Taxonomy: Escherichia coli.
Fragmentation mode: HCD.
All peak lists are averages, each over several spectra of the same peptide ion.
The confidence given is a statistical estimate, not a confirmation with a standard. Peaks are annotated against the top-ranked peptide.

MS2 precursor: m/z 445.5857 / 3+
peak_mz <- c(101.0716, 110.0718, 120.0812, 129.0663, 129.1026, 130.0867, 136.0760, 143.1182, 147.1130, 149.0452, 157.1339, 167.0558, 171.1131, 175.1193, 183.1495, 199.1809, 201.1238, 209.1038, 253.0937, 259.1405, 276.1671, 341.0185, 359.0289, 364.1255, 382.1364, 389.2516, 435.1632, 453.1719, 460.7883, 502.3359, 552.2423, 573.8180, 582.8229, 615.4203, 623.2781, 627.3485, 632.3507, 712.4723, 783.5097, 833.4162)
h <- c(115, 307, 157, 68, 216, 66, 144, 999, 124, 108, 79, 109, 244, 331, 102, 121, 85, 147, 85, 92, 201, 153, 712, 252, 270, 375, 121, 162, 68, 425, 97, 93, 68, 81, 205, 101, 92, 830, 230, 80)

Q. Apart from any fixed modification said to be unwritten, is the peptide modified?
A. Modifications to report: none.

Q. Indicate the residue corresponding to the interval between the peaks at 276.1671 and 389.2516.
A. Observed 113.0845, residue mass 113.0841, matched to leucine or isoleucine (L/I).

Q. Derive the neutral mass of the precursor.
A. 1333.735 Da; that is (m/z − 1.00728) times 3.

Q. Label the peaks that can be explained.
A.
imm(H): 110.0718
a2: 143.1182
b2: 171.1131
y1: 175.1193
internal HA: 209.1038
internal DH: 253.0937
y2-NH3: 259.1405
y2: 276.1671
internal EDH-H2O: 364.1255
internal EDH: 382.1364
y3: 389.2516
internal EDHA: 453.1719
y8 2+: 460.7883
y4: 502.3359
b5: 552.2423
y10-H2O 2+: 573.8180
y10 2+: 582.8229
y5: 615.4203
b6: 623.2781
y6: 712.4723
y7: 783.5097
b8: 833.4162

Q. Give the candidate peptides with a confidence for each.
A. AVEDHAPILITR
ID confidence: secure, 99%
Other candidates: none found

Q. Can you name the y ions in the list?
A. y1, y2, y3, y4, y5, y6, y7, y8 and y10.

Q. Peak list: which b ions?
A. b2, b5, b6 and b8.

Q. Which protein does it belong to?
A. Antitoxin YefM (yefM, P69346), residues 20 to 31.

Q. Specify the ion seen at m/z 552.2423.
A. The peak at m/z 552.2423 is the ion b5, which here means the first 5 residues (AVEDH), charge 1+.